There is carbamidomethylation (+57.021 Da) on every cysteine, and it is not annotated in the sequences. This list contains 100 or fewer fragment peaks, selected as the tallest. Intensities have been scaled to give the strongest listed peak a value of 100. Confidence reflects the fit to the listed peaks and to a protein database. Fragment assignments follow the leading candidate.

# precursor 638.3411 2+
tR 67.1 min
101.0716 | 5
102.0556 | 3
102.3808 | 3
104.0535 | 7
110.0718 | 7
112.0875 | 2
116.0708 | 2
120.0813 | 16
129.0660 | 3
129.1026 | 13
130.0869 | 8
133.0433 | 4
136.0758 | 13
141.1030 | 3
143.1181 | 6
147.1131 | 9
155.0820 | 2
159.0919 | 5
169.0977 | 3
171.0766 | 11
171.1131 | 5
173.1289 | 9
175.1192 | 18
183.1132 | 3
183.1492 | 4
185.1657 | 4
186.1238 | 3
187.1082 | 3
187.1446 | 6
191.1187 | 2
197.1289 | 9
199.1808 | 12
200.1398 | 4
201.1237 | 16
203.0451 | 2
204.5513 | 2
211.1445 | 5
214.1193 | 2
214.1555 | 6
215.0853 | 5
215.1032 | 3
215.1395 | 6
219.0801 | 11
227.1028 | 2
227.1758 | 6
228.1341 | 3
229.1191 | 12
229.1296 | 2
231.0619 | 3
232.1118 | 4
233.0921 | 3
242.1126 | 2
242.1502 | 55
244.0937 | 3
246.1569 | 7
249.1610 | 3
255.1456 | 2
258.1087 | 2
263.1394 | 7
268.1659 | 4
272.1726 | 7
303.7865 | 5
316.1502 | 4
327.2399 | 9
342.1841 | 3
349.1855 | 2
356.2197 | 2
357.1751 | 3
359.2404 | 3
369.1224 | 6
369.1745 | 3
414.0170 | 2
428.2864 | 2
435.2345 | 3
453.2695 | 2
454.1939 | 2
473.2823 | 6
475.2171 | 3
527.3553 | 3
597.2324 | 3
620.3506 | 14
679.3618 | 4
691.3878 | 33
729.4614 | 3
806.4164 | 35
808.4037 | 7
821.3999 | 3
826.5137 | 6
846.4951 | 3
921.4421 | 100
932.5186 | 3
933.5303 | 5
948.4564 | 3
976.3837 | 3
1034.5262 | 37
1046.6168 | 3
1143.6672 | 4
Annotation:
  175.1192 y1
  246.1569 y2
  359.2404 y3
  473.2823 y4
  620.3506 y5
  691.3878 y6
  806.4164 y7
  921.4421 y8
  1034.5262 y9
  129.0660 b2
  242.1502 b3
  229.1296 y2-NH3
  101.0716 a2
  214.1555 a3
  143.1181 internal GL-CO
  171.1131 internal GL
  199.1808 internal LI-CO
  200.1398 internal NL-CO
  201.1237 internal ID-CO
  227.1758 internal LI
  228.1341 internal NL
  229.1191 internal ID
  231.0619 internal DD
  112.0875 R-NH3 immonium
  120.0813 F immonium
Proposed sequence: AGLIDDAFNLAR, 0.99
Modified residues: none; Formula: C56H90N16O18; Theoretical neutral mass: 1274.6619 Da; Mass error: +4.5 ppm; Matched intensity: 57%; From protein: Glutamyl aminopeptidase-like (LOC116299876, A0A6P8IDN8); Protein positions: 706-717; Measured neutral mass: 1274.668 Da; Order not fixed by the main ion series: A1-G2

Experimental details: The sample was sourced from Actinia fragacea. Conditions of this sample: extract: SDT buffer protein extract, trypsin digest. Enzymatic digestion was performed using trypsin. Acquired on Q Exactive HF with HCD.